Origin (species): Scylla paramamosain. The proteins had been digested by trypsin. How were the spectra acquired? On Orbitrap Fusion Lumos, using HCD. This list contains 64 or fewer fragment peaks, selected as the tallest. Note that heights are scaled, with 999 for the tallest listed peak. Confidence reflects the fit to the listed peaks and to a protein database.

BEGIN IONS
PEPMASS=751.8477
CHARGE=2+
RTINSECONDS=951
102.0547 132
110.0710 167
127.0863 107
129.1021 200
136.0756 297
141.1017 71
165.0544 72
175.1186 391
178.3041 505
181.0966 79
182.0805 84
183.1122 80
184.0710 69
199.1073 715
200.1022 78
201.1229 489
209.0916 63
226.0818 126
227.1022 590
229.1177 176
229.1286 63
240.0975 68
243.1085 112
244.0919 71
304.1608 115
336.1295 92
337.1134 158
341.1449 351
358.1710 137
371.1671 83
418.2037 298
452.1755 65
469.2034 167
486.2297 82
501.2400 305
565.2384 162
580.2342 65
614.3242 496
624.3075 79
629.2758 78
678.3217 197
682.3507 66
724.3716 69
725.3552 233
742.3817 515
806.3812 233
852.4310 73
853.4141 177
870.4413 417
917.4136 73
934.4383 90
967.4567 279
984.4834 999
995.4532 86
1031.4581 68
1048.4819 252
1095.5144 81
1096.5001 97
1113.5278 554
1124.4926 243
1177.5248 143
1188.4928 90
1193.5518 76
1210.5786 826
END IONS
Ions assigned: {"175.1186": "y1", "304.1608": "y2", "418.2037": "y3", "565.2384": "y4", "678.3217": "y5", "806.3812": "y6", "934.4383": "y7", "1048.4819": "y8", "1177.5248": "y9", "229.1177": "b2", "501.2400": "y4-CH4SO", "614.3242": "y5-CH4SO", "742.3817": "y6-CH4SO", "870.4413": "y7-CH4SO", "917.4136": "y7-NH3", "984.4834": "y8-CH4SO", "1031.4581": "y8-NH3", "1113.5278": "y9-CH4SO", "1210.5786": "y10-CH4SO", "629.2758": "y10-NH3^2+", "201.1229": "a2", "341.1449": "internal-PEN", "371.1671": "internal-NQQ", "469.2034": "internal-PENQ", "102.0547": "E immonium"}
What it could be:
1. VEPENQQLM[Oxidation]NER	99%
Mods: oxidation on M9; Error: -1.5 ppm; Cleavages seen: 10 of 11; Protein match: Elongin-B (O3P69_000771, A0AAW0UR98); Species: Scylla paramamosain